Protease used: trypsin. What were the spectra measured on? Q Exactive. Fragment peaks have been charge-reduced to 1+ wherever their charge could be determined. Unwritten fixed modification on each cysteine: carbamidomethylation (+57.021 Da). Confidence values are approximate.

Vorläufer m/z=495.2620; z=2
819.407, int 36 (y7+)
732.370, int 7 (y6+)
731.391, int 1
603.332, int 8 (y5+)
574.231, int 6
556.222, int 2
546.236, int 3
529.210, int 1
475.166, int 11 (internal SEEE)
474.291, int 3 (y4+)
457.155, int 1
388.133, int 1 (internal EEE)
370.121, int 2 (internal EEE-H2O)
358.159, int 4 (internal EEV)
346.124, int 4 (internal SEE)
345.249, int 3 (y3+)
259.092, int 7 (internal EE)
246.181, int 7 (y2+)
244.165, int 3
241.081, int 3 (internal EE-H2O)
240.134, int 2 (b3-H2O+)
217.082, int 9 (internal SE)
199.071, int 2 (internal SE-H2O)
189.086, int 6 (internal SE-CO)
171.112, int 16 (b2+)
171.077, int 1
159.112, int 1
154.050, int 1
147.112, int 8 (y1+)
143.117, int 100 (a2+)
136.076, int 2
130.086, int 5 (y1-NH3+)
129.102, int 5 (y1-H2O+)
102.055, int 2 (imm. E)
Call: GISEEEVVK 99%
Modifications: none | Chemical formula: C42H72N10O17 | Intensity explained: 91% | Bonds covered: 7 of 8 | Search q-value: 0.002 | Neutral mass: 988.509 Da